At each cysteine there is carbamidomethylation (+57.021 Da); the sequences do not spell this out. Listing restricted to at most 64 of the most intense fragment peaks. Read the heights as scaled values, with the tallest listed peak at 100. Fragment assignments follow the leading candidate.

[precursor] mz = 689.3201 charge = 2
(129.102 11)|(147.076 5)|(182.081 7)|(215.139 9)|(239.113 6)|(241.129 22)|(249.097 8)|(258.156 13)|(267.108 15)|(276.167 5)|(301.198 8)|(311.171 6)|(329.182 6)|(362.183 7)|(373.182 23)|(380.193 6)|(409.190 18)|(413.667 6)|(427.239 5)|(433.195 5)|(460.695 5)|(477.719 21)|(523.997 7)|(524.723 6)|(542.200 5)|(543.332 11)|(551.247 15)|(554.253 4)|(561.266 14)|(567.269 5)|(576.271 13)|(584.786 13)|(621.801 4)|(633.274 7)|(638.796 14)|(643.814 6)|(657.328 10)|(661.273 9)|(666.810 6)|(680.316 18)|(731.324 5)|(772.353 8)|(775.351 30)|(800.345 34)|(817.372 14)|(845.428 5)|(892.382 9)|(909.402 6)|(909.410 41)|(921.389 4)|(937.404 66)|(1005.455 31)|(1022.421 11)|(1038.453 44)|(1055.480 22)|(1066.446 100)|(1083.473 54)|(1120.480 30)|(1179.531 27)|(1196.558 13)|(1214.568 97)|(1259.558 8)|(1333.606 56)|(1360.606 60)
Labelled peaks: 182.081 y1, 239.113 internal-HE-CO, 241.129 b2-NH3, 249.097 internal-HE-H2O, 258.156 b2, 267.108 internal-HE, 362.183 internal-HEI-H2O, 373.182 b3, 380.193 internal-HEI, 409.190 b6^2, 477.719 b7^2, 561.266 y4, 633.274 a5, 638.796 y9^2, 661.273 b5, 680.316 p-H2O^2, 800.345 b6-NH3, 817.372 b6, 845.428 y6, 937.404 b7-NH3, 1005.455 y7, 1055.480 a8, 1066.446 b8-NH3, 1083.473 b8, 1120.480 y8, 1179.531 b9-NH3, 1196.558 b9, 1259.558 y9-NH3
Shortlist: {"TRDCQRHEIY": 0.99}
Theoretical neutral mass: 1376.6255 Da | Precursor mass error: +0.1 ppm | Explained intensity: 53% | Cleavages seen: 9 of 9 | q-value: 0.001 | Source protein: E2F-associated phosphoprotein (CELE_F48E8.2, Q09395) | Location: 375-384 | Protein's organism: Caenorhabditis elegans | Measured neutral mass: 1376.626 Da

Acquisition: Material from Caenorhabditis elegans was analysed. Experimental condition: strain: syp-4::ha(ie29); gfp::cosa-1(meIs8); genotype: HA-tagged SYP-4, GFP-tagged COSA-1; material: meiotic nuclei from germline; time: young adult (48 hours after L1); medium: peptone-enriched nematode growth medium with E. coli OP50; treatment: bait: anti-HA antibody (SYP-4::HA); extract: anti-HA immunoprecipitation, in-gel digestion. The peptides come from proteins digested with chymotrypsin.